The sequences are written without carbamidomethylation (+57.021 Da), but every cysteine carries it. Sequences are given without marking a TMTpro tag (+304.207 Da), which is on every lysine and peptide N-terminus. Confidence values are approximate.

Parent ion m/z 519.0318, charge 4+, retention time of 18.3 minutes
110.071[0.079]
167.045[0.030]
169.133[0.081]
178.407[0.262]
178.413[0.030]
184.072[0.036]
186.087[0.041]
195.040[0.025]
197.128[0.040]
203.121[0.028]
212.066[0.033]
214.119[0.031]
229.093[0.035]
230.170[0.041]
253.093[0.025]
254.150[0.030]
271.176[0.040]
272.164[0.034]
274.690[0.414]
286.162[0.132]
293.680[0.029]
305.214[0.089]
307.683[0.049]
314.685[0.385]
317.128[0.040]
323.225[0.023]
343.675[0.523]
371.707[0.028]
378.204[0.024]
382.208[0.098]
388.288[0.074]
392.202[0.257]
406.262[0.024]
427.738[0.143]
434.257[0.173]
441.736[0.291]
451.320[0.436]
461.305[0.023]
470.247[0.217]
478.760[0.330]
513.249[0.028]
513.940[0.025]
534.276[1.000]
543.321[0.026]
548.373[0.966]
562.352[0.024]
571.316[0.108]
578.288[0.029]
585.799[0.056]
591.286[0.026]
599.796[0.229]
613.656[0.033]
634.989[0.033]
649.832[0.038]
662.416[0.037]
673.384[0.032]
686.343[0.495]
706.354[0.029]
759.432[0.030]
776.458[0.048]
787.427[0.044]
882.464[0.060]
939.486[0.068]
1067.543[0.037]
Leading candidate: EHDPVGQMVNNPK
Posterior probability: 0.99
Chemical formula: C77[13C]14H147N21[15N]4O27S; Theoretical neutral mass: 2072.0970 Da; Bond coverage: 12 of 12; Source protein: Exportin-2 (CSE1L, P55060); Protein positions: 913-925; Taxon: Homo sapiens; Observed mass: 2072.098 Da; Order not shown by the fragments: none
Annotation:
534.276 → b7^2+
548.373 → y2
343.675 → b3^2+
686.343 → b3
451.320 → y1
274.690 → y2^2+
441.736 → b5^2+
392.202 → b4^2+
599.796 → b8^2+
470.247 → b6^2+
434.257 → b1
286.162 → b2^2+
571.316 → b2
382.208 → PVGQ internal
305.214 → tag ion
169.133 → PV-CO internal
110.071 → imm H
939.486 → b6
882.464 → b5
776.458 → y4
186.087 → GQ internal
197.128 → PV internal
317.128 → GQM internal
1067.543 → b7
662.416 → y3
229.093 → NN internal
214.119 → VN internal
254.150 → PVG internal
759.432 → y4-NH3
706.354 → b10^2+
513.249 → PVGQM internal
543.321 → a2
591.286 → b8-NH3^2+
253.093 → HD internal
406.262 → a1

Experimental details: Source organism: Homo sapiens. Experimental condition: strain: HCT116; material: cell lysate; extract: soluble fraction after 48-58 °C heat gradient; multiplexed treatments: water control, O-acetyl-ADP-ribose, ADP-ribose, nicotinamide, NAD, AMP (1 mM each). The digestion used trypsin. Mass spectrometer Orbitrap Fusion Lumos, fragmentation HCD.